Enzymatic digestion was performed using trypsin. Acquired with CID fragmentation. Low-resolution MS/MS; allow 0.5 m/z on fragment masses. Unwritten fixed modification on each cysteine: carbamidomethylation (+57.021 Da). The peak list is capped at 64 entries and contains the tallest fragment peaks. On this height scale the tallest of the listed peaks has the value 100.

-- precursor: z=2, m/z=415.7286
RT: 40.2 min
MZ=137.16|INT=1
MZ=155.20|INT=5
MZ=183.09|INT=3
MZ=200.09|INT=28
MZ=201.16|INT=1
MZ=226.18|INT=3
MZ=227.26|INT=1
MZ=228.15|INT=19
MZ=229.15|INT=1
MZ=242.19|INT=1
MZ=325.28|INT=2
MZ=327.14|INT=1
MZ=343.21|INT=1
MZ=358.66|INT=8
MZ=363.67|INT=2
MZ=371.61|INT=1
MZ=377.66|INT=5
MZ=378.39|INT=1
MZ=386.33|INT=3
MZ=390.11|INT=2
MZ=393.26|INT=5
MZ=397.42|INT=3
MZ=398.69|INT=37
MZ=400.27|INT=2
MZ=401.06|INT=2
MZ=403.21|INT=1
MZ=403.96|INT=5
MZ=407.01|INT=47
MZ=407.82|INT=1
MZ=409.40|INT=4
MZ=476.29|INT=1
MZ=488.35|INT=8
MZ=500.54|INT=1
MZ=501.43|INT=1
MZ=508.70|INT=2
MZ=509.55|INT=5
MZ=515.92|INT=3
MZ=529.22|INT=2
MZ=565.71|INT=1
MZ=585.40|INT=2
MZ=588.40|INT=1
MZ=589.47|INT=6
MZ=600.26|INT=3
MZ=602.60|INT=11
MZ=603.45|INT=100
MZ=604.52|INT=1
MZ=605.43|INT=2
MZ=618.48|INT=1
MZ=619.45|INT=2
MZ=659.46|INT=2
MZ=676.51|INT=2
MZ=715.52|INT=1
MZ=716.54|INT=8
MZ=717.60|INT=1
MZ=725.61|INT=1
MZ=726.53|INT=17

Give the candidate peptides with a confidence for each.
NLDYVAK[Label:13C(6)15N(2)] 99%

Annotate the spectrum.
155.20 y1 +K[Label:13C(6)15N(2)]; 226.18 y2 +A; 488.35 y4 +YV; 603.45 y5 +D; 716.54 y6 +L; 228.15 b2 +NL; 585.40 y5-H2O; 659.46 b6-NH3; 200.09 a2; 407.01 precursor-H2O^2+; 604.52 y5 13C; 717.60 y6 13C

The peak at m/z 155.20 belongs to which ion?
That peak, m/z 155.20, is y1: the last residue (K), charge 1+.